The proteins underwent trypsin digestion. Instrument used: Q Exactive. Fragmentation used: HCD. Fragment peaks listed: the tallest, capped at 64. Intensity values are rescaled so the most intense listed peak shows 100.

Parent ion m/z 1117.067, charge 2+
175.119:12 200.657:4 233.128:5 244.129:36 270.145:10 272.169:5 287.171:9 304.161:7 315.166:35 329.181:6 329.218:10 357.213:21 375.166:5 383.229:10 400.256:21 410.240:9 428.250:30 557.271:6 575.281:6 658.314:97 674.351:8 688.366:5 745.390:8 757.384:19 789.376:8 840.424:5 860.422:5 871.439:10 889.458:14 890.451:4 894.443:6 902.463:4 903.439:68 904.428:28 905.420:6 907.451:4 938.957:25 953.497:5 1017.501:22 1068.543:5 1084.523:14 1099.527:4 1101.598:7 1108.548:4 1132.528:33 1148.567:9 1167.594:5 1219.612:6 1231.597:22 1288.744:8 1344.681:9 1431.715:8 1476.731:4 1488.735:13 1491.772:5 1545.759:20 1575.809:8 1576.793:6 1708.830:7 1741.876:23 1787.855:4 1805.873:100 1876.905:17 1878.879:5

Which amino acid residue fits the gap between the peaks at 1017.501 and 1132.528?
The distance between the peaks is 115.027, which fits the residue mass of aspartate (D), 115.027.

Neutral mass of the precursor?
Mass (neutral) 2232.119 Da, computed as (m/z − 1.00728) × 2.

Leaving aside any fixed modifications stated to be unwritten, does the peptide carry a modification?
Yes, as follows: oxidation on M15.

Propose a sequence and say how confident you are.
SGVIAPYGGSLVDLM(ox)VPQEER 99%

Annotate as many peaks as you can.
y1 (175.119), b3 (244.129), y2 (304.161), int GGSL (315.166), a4 (329.218), b4 (357.213), int PYGG (375.166), a5 (400.256), b5-H2O (410.240), b5 (428.250), int PYGGSL (575.281), y5 (658.314), b7 (688.366), b8 (745.390), y6 (757.384), y7-CH4SO (840.424), y16-CH4SO^2+ (871.439), y16-H2O^2+ (894.443), y16^2+ (903.439), y17^2+ (938.957), y8 (1017.501), b12 (1101.598), prec-NH3^2+ (1108.548), y9 (1132.528), y10-CH4SO (1167.594), y10 (1231.597), y11 (1344.681), y12 (1431.715), b15 (1476.731), y13 (1488.735), y14 (1545.759), b16 (1575.809), y15 (1708.830), y16-CH4SO (1741.876), y16-H2O (1787.855), y16 (1805.873), y17 (1876.905)

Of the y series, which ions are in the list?
y1, y2, y5, y6, y8, y9, y10, y11, y12, y13, y14, y15, y16 and y17.

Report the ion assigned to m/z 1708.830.
At m/z 1708.830: y15, corresponding to the last 15 residues (YGGSLVDLMVPQEER), charge 1+.